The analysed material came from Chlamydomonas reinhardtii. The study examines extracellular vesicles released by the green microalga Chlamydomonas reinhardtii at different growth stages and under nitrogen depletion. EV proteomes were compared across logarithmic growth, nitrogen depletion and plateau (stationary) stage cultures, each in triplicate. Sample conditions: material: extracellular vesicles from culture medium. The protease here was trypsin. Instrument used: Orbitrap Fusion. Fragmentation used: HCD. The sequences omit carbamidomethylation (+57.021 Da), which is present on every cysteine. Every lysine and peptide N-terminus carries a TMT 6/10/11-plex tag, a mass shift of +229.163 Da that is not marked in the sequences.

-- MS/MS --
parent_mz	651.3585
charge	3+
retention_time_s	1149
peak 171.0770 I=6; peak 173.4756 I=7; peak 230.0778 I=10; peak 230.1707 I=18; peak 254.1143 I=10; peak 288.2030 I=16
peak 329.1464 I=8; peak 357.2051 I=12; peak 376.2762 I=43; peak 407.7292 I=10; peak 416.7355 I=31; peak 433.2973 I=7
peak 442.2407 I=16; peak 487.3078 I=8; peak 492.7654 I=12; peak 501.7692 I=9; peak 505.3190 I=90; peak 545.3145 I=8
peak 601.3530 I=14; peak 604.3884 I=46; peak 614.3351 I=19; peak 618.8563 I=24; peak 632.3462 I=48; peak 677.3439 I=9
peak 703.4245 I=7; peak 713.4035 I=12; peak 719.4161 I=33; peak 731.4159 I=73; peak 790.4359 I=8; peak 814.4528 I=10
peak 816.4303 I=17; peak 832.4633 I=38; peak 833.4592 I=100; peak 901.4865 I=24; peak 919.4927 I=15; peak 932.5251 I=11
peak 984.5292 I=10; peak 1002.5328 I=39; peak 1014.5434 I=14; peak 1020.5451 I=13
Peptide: EVSSVTSTVNDVEK
Reliability: 99%
Modified residues: only the fixed ones; Elemental formula: C77[13C]8H144N18[15N]2O31; Theoretical neutral mass: 1951.0515 Da; Precursor error: +1.1 ppm; Bond coverage: 11 of 13; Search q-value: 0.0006; Order not shown by the fragments: E1-S3
Peak assignments:
ion	m/z
y5+	833.4592
y2+	505.3190
b5+	731.4159
b4+	632.3462
y3+	604.3884
y1+	376.2762
b8-H2O+	1002.5328
b6+	832.4633
y4+	719.4161
b7-H2O+	901.4865
b4-H2O+	614.3351
intact tag	230.1707
y5-NH3+	816.4303
b7+	919.4927
b8+	1020.5451
b5-H2O+	713.4035
y6+	932.5251
int. ND	230.0778
b6-H2O+	814.4528
b3+	545.3145
y2-H2O+	487.3078
int. VND	329.1464
a5+	703.4245